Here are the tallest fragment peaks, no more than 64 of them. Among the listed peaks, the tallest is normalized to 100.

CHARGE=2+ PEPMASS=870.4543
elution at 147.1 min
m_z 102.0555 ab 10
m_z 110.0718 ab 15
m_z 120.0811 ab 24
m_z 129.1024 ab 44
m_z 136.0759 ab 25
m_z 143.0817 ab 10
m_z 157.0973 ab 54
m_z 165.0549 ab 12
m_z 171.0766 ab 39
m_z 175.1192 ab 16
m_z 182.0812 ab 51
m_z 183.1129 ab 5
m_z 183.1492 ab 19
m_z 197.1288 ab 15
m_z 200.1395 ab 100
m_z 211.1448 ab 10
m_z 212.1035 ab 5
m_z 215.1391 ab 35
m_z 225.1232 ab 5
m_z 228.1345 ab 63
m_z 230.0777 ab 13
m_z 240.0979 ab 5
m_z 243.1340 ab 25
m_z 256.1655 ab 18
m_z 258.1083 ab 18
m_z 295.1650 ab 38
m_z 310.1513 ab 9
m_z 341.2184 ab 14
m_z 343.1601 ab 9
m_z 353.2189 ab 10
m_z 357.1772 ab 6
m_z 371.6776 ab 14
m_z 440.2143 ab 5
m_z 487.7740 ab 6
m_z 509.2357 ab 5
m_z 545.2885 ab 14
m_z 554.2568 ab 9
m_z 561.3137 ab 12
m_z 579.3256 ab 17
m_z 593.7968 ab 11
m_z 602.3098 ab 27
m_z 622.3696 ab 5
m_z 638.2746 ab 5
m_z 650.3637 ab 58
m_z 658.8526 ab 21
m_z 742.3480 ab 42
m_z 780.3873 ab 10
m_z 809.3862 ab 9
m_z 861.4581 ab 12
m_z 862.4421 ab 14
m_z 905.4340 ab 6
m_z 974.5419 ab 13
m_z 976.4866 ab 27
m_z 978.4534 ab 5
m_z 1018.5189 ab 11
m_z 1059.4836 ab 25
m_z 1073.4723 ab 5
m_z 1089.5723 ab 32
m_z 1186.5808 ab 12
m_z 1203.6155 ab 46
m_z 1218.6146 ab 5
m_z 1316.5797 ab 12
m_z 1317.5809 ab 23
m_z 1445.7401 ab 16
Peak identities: 182.08: y1+, 295.17: y2+, 228.13: b2+, 341.22: b3+, 579.33: b5+, 650.36: b6+, 861.46: b8+, 974.54: b9+, 487.77: b9++, 1089.57: b10+, 545.29: b10++, 1203.62: b11+, 602.31: b11++, 658.85: b12++, 1445.74: b13+, 561.31: b5-H2O+, 1186.58: b11-NH3+, 593.80: b11-NH3++, 200.14: a2+, 622.37: a6+, 197.13: internal IT-H2O, 212.10: internal PN, 215.14: internal IT, 225.12: internal IE-H2O, 230.08: internal DN, 243.13: internal IE, 310.15: internal THA, 343.16: internal NLD, 357.18: internal NIE, 440.21: internal PNLD, 554.26: internal PNLDN, 102.06: imm. E, 110.07: imm. H, 136.08: imm. Y
Rank 1: NIITHAPNLDNIELY, probability 99%
Mods: none; Calculated monoisotopic mass: 1738.8890 Da; Explained intensity: 60%; Protein match: Protein NDRG2 (NDRG2, Q9UN36); Residues: 219-233; Species: Homo sapiens; Observed mass: 1738.894 Da; Termini: one end was not made by the enzyme; Order not fixed by the main ion series: N1-I2, T4-H5, P7-N8

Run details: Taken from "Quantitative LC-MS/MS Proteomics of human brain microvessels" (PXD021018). The sample was sourced from Homo sapiens. Label-free quantitative proteomics of microvessels isolated from human brain samples to measure drug-metabolizing enzymes, transporters and other proteins for use in physiologically based pharmacokinetic models. The samples are individual donor brains. Conditions of this sample: material: brain microvessels; extract: tryptic peptides (FASP). The protease used was trypsin. Fragmentation by HCD; spectra measured on Q Exactive HF.